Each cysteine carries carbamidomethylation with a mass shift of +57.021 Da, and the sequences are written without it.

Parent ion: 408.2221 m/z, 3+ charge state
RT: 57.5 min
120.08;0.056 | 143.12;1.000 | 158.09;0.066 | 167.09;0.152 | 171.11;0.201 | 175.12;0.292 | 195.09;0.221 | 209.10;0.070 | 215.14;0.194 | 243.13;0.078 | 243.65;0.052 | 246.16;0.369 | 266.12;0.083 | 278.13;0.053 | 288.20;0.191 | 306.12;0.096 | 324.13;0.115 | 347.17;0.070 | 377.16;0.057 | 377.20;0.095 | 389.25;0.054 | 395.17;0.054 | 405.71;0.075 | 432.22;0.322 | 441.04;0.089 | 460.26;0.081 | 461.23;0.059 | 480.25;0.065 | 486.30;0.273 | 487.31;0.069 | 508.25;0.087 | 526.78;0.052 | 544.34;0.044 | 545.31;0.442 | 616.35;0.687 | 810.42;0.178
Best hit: GLLEGHALGEAR
Estimated confidence: firm, 99%
Alternatives: none
Modifications: none
Elemental formula: C52H87N17O17
Monoisotopic mass: 1221.6466 Da
Intensity explained: 81%
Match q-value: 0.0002
Precursor neutral mass: 1221.644 Da
Order not fixed by the main ion series: G1-L2, L3-E4, G9-E10
Explained peaks: a2 (143.12); y6 (616.35); y5 (545.31); y2 (246.16); y4 (432.22); y1 (175.12); int(GH) (195.09); b2 (171.11); int(LE-CO) (215.14); y8 (810.42); int(GH-CO) (167.09); int(EGH) (324.13); int(EGH-H2O) (306.12); y7++ (377.20); int(GHA) (266.12); int(LE) (243.13); y8++ (405.71); int(HA) (209.10); y1-NH3 (158.09); b10-H2O++ (480.25); y9-H2O++ (461.23); int(EGHA) (395.17); y10++ (526.78)

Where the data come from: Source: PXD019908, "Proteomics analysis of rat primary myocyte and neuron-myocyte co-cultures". The specimen is from Rattus norvegicus. The sample: material: neonatal cardiomyocyte and sympathetic neuron co-culture cells; treatment: co-culture with sympathetic stellate neurons. Digestion was done with trypsin. Note that the instrument was Q Exactive.